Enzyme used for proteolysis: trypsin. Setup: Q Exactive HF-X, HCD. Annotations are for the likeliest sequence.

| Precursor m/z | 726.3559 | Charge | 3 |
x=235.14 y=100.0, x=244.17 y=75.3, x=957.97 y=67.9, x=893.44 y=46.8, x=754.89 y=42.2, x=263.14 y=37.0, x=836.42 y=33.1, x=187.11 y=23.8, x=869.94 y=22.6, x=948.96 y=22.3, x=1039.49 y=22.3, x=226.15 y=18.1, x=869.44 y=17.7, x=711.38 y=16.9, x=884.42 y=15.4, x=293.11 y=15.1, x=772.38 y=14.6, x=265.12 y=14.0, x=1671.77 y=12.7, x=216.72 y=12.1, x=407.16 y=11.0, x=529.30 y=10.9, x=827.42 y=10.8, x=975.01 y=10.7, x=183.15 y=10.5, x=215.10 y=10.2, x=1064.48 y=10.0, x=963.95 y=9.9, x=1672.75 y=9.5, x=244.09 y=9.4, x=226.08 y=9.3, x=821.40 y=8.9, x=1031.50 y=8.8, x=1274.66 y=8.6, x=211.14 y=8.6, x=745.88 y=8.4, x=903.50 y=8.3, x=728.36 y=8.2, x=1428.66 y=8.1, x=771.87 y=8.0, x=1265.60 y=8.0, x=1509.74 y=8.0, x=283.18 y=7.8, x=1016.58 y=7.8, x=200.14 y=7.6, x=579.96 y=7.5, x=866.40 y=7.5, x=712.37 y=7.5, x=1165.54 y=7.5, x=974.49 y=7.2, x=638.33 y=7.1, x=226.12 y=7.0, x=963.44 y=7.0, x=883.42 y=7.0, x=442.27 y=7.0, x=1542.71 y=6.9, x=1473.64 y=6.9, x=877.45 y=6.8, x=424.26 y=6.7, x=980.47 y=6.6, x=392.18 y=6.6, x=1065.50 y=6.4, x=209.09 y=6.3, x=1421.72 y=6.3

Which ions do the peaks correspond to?
ion	m/z
y(2) +PK	244.17
y(4) +PT	442.27
y(5) +S	529.30
y(8) +RFA	903.50
y(9) +L	1016.58
y(11) +EE	1274.66
y(12) +F	1421.72
y(12)++	711.38
y(13)++ +S	754.89
y(14)++ +Y	836.42
y(15)++ +N	893.44
y(16)++ +E	957.97
y(17)++ +Y	1039.49
b(2) +VY	263.14
b(3) +E	392.18
y(2)-H2O	226.15
y(4)-H2O	424.26
y(13)-H2O++	745.88
y(14)-H2O++	827.42
y(16)-H2O++	948.96
a(2)	235.14
internal EN-H2O	226.08
internal EN	244.09
internal YE-CO	265.12
internal YE	293.11
internal YEN	407.16

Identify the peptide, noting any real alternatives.
1. VYENYSFEELRFASPTPK | secure

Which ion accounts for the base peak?
At m/z 235.14: a(2), corresponding to the first 2 residues (VY), charge 1+, minus CO.